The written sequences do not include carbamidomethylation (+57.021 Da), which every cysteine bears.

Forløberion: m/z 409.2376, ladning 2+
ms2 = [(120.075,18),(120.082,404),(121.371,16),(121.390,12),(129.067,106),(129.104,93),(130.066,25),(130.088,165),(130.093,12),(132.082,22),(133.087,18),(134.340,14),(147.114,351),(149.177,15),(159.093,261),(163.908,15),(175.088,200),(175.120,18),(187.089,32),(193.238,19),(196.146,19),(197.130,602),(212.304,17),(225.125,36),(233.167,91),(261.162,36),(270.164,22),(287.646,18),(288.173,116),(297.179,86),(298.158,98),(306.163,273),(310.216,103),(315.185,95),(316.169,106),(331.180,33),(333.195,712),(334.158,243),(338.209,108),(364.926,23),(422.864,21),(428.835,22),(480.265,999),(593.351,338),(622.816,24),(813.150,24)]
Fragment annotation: 147.114 y1, 333.195 y2, 480.265 y3, 593.351 y4, 297.179 y4^2, 225.125 b2, 338.209 b3, 129.104 y1-18, 130.088 y1-17, 315.185 y2-18, 316.169 y2-17, 197.130 a2, 310.216 a3, 233.167 int(IF-28), 261.162 int(IF), 306.163 int(FW-28), 334.158 int(FW), 120.082 immonium F, 159.093 immonium W
Sequence: [Gln->pyro-Glu]-QIIFWK (confidence 90%)
Mods: cyclisation to pyroglutamate on the N-terminus
Precursor error: +8.8 ppm
Intensity explained: 84%
Protein match: Protein FAN (NSMAF, Q92636)
Protein positions: 909-914
Species: Homo sapiens

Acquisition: Origin (species): Homo sapiens. Peptides were generated by digestion with trypsin. The fragmentation method was HCD.